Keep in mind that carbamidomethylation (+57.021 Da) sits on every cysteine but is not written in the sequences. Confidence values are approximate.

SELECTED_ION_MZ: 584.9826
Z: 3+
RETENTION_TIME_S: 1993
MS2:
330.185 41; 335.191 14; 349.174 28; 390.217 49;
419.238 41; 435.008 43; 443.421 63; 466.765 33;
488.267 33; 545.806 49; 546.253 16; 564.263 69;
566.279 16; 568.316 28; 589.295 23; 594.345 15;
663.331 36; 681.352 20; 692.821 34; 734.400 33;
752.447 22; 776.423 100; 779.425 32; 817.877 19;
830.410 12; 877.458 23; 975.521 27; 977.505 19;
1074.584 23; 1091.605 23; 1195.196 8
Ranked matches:
1) APHIFVNPTIVQSSDK (0.90)
Calculated mass: 1751.9206 Da | Error: +3.0 ppm | Explained intensity: 47% | Bond coverage: 7 of 15 | Protein match: Peptide deformylase (def-2, Q576S9) | Species: Brucella abortus | Neutral mass: 1751.926 Da | Order taken from the database: A1-I4, F5-N7, Q12-S13, S14-K16
Peak annotations: {"y3": 349.174, "b7^2": 390.217, "b4": 419.238, "b10^2": 545.806, "y5-H2O": 546.253, "y5": 564.263, "y6": 663.331, "y7": 776.423, "b7": 779.425, "y8": 877.458, "b9": 977.505}

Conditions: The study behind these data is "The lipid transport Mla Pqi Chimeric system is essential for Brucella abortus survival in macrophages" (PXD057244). The sample derives from Brucella abortus. Experimental condition: material: cell lysate; extract: Strep-tag affinity pull-down of MpcA (MagStrep XT beads). For digestion, trypsin was used. MS instrument: timsTOF Pro.